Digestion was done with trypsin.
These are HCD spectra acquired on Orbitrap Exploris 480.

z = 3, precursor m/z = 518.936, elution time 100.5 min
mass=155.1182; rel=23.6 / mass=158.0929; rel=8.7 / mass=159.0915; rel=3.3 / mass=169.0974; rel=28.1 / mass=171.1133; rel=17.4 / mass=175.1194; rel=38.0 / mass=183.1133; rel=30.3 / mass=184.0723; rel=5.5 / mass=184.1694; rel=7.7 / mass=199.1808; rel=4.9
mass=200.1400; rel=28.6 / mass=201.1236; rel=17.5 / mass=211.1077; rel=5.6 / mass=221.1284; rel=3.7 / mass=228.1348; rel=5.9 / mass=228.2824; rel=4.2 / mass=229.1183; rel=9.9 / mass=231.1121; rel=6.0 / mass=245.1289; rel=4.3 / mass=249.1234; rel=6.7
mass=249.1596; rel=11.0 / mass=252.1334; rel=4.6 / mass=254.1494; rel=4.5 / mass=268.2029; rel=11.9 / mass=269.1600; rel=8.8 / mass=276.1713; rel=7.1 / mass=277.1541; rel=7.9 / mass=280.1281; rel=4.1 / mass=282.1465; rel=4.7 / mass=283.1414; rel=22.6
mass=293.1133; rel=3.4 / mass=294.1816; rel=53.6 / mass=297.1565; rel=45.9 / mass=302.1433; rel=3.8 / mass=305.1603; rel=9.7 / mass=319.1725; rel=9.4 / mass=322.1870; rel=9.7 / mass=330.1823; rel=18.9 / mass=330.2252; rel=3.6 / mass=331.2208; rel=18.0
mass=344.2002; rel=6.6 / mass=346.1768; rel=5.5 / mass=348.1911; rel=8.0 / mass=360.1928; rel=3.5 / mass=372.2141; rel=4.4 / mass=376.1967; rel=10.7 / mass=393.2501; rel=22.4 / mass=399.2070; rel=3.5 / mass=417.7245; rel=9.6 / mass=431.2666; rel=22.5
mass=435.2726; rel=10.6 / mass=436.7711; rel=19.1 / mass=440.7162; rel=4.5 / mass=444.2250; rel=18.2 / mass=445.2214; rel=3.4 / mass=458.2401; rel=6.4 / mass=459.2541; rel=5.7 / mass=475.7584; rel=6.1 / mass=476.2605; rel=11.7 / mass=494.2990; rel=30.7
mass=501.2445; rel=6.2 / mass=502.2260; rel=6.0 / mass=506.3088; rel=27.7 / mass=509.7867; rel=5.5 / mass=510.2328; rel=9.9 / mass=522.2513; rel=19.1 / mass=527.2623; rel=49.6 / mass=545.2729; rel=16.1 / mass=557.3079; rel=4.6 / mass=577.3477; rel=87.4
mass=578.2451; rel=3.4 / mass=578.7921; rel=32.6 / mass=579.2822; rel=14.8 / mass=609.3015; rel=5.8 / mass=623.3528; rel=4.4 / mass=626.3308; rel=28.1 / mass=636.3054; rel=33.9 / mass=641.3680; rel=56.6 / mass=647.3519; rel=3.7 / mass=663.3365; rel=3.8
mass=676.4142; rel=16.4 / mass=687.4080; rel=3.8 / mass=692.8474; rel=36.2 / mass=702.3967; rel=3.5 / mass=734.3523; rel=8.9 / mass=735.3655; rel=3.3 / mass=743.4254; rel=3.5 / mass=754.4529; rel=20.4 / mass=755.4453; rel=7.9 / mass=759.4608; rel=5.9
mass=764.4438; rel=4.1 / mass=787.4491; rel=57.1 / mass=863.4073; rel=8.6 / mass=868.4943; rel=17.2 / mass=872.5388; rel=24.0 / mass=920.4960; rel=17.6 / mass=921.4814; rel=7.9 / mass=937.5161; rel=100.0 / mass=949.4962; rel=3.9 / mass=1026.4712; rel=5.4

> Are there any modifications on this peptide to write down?
No.

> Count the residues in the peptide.
Length: 13 residues.

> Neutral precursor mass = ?
It is 1553.786 Da, since (m/z − 1.00728) × 3 gives that value.

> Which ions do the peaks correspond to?
158.0929,y1-NH3
171.1133,b2
175.1194,y1
331.2208,y2
376.1967,y6++
440.7162,y7++
494.2990,b5-H2O
522.2513,y8++
578.7921,y9++
636.3054,y10++
692.8474,y11++
734.3523,y6-NH3
863.4073,y7-NH3
1026.4712,y8-NH3

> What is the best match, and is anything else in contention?
GLLDLYEASFDRR
P(correct): 0.99